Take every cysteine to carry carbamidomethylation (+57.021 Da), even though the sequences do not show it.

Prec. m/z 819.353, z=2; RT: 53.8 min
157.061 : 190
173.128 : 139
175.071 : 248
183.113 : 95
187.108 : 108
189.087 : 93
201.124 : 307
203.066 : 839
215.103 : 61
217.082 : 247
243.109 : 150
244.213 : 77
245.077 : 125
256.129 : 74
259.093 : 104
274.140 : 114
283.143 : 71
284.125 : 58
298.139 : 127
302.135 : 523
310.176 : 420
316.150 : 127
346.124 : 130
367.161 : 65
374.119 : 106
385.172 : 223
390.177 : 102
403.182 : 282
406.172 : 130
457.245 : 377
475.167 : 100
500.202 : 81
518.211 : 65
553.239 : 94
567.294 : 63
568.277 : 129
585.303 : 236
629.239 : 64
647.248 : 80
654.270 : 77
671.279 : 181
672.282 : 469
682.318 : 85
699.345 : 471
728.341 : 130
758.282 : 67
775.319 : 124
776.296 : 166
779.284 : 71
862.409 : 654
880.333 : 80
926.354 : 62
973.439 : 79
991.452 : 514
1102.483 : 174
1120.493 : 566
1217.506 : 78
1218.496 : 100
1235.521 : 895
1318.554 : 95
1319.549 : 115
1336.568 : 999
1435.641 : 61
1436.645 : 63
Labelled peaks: 310.176 [y2], 457.245 [y3], 585.303 [y4], 699.345 [y5], 862.409 [y6], 991.452 [y7], 1120.493 [y8], 1235.521 [y9], 1336.568 [y10], 1435.641 [y11], 203.066 [b2], 302.135 [b3], 403.182 [b4], 518.211 [b5], 647.248 [b6], 776.296 [b7], 567.294 [y4-H2O], 568.277 [y4-NH3], 682.318 [y5-NH3], 973.439 [y7-H2O], 1102.483 [y8-H2O], 1217.506 [y9-H2O], 1218.496 [y9-NH3], 1318.554 [y10-H2O], 1319.549 [y10-NH3], 284.125 [b3-H2O], 385.172 [b4-H2O], 500.202 [b5-H2O], 629.239 [b6-H2O], 758.282 [b7-H2O], 175.071 [a2], 274.140 [a3], 173.128 [int(VT-CO)], 183.113 [int(VT-H2O)], 187.108 [int(DV-CO)], 189.087 [int(TD-CO)], 201.124 [int(VT)], 215.103 [int(DV)], 217.082 [int(TD)], 243.109 [int(NQ)], 245.077 [int(DE)], 259.093 [int(EE)], 298.139 [int(DVT-H2O)], 316.150 [int(DVT)], 346.124 [int(TDE)], 374.119 [int(DEE)], 390.177 [int(NQF)], 406.172 [int(YNQ)], 475.167 [int(TDEE)], 553.239 [int(YNQF)], 1436.645 [y11+i]
Best candidate: SDVTDEEYNQFYK [0.99]
Modified residues: none
Chemical formula: C72H100N16O28
Matched intensity: 87%
Protein match: 90 kDa heat shock protein, putative (EHI_163480, C4M3S9)
Residues: 297-309
Organism: Entamoeba histolytica
Observed mass: 1636.691 Da
Order not fixed by the main ion series: S1-D2, Y12-K13

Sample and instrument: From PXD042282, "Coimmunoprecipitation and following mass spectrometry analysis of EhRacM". Sample species: Entamoeba histolytica HM-1:IMSS. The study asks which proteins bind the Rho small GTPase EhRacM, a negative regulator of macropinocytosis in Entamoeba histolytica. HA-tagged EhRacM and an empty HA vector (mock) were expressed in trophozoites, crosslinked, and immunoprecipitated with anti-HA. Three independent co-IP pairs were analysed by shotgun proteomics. Sample conditions: strain: HM-1:IMSS; material: trophozoites; genotype: empty vector (pEhEx-HA mock); treatment: DSP crosslinking; medium: BIS medium; extract: anti-HA co-immunoprecipitation eluate. Protease: trypsin. Spectra were acquired on Orbitrap Fusion Lumos.